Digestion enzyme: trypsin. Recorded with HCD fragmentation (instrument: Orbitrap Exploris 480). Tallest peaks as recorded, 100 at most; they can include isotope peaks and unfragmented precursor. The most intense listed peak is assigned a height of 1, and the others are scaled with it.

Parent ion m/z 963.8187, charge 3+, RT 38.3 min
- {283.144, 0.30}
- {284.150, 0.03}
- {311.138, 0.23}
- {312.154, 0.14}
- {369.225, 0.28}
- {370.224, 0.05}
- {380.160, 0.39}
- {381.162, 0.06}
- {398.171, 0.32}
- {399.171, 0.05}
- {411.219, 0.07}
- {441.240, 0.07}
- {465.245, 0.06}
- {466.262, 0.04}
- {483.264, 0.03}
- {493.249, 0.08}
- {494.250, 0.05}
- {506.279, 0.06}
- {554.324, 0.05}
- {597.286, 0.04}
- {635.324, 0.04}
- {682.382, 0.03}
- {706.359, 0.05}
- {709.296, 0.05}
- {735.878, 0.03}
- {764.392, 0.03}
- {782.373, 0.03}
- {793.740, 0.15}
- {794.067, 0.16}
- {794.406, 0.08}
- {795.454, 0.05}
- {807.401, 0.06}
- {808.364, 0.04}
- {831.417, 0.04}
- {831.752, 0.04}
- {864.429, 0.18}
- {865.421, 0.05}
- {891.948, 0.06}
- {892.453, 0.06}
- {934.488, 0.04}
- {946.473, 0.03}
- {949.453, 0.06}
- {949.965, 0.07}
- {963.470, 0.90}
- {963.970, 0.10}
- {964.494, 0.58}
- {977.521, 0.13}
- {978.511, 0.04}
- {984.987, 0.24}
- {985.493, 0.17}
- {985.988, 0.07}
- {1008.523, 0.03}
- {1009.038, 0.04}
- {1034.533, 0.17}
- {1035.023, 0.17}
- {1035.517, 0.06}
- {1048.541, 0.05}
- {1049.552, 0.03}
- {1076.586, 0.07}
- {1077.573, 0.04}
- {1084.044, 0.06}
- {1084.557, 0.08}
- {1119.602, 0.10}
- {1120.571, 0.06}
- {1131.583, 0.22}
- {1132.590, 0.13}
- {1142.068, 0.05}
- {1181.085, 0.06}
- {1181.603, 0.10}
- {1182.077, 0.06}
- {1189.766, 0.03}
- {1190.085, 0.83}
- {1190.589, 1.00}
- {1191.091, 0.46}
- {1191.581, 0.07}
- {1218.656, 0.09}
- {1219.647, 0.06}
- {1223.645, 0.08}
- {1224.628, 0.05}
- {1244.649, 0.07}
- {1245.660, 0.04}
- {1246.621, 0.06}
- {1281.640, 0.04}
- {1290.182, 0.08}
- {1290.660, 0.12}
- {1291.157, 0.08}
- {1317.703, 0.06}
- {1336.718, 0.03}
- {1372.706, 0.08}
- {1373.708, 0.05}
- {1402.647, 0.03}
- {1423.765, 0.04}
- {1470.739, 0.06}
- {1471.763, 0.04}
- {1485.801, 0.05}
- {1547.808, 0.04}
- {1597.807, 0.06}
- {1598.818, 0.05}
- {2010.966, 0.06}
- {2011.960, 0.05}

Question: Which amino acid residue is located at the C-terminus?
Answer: Arginine, R.

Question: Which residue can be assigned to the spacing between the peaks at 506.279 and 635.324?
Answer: The residue matching the gap of 129.045 is glutamate (E), residue mass 129.043.

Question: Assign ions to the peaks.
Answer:
a2	283.144
a2 iso1	284.150
b2	311.138
internal PDV	312.154
y3	369.225
b3-H2O	380.160
b3-H2O iso1	381.162
b3	398.171
b3 iso1	399.171
internal PDVV	411.219
b4-H2O	493.249
b4-H2O iso1	494.250
y4	506.279
internal PDVVAD	597.286
y5	635.324
y6	706.359
y7	807.401
y8	864.429
y17²⁺	891.948
y17²⁺ iso1	892.453
y18²⁺	949.453
y9	977.521
y19²⁺	984.987
y19²⁺ iso1	985.493
y19²⁺ iso2	985.988
y20²⁺	1034.533
y10	1076.586
y21²⁺	1084.044
y23-H2O²⁺	1181.085
y23-NH3²⁺	1181.603
y23²⁺	1190.085
y23²⁺ iso1	1190.589
y23²⁺ iso2	1191.091
y11	1223.645
y24²⁺	1246.621
y25-NH3²⁺	1281.640
y25²⁺	1290.182
y12	1336.718
y13	1423.765
y15	1597.807
y15 iso1	1598.818

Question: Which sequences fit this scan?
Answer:
#1 YFSLPDVVADNASSSLFVLGTAEHPPR	0.99

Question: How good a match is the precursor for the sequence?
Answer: The m/z should be 963.8188 in theory, so the error is -0.1 ppm.